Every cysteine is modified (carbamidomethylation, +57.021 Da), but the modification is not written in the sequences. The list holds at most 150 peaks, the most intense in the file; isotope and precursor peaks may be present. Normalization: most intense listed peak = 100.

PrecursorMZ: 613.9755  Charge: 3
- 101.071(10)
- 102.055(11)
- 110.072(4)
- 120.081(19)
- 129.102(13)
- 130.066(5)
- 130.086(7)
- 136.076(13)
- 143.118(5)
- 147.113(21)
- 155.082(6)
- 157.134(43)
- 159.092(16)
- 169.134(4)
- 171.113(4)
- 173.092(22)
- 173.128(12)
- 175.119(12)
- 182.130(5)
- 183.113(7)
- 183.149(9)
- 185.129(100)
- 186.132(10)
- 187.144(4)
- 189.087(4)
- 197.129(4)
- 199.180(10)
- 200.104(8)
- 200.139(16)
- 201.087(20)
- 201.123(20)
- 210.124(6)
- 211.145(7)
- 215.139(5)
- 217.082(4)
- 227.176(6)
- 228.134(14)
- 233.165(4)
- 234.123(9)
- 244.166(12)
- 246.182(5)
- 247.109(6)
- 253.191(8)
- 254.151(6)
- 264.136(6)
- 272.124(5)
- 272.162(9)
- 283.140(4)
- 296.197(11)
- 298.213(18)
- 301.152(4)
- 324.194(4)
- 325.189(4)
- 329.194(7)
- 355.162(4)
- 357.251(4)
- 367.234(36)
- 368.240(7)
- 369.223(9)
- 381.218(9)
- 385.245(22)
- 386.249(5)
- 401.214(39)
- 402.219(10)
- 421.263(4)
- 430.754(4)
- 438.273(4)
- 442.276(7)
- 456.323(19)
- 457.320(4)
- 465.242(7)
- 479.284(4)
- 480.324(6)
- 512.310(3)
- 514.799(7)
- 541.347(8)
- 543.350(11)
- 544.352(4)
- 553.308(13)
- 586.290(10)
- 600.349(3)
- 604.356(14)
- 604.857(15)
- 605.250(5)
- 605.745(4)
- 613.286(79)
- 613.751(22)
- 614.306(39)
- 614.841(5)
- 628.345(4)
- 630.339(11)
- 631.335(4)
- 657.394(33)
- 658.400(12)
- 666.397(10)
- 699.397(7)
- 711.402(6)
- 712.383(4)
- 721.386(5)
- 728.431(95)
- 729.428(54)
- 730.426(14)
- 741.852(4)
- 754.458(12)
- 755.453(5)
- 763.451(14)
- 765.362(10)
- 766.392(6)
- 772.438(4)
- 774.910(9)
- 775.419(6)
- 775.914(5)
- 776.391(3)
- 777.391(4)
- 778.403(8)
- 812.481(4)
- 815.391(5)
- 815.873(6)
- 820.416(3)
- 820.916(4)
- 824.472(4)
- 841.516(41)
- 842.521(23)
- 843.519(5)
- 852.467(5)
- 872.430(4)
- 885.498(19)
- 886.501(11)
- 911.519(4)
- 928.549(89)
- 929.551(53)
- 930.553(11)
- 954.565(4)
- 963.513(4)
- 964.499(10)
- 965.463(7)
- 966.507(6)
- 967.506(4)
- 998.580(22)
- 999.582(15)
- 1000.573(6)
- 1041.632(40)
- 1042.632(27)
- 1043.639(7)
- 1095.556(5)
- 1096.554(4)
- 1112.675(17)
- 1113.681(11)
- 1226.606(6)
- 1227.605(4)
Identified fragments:
- 147.11: y1
- 244.17: y2
- 553.31: y5
- 666.40: y6
- 852.47: y7
- 966.51: y8
- 1095.56: y9
- 1226.61: y10
- 820.42: y14^2+
- 201.09: b2
- 272.12: b3
- 129.10: y1-H2O
- 130.09: y1-NH3
- 325.19: y6-NH3^2+
- 776.39: y13-NH3^2+
- 173.09: a2
- 101.07: immonium Q
- 102.06: immonium E
- 110.07: immonium H
- 159.09: immonium W
- 820.92: y14^2+ isotope
- 967.51: y8 isotope
- 1096.55: y9 isotope
- 1227.61: y10 isotope
Best candidate: AEAQTLMENWLTAHPK
How sure: 0.90
Molecular formula: C81H126N22O25S
Theoretical neutral mass: 1838.8985 Da
Share of listed intensity explained: 11%
Cleavages seen: 10 of 15
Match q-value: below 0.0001
Neutral mass: 1838.905 Da
Further peaks fit a co-eluting peptide: IALSIANSPLVK (2+, m/z 613.38): b2 185.13, y2 246.18, b3 298.21, b4 385.25, y5 543.35, y6 657.39, y7 728.43, y8 841.52, y9 928.55, y10 1041.63

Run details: enzyme=trypsin. Tandem mass spectra were obtained on Orbitrap Exploris 480 by means of HCD fragmentation.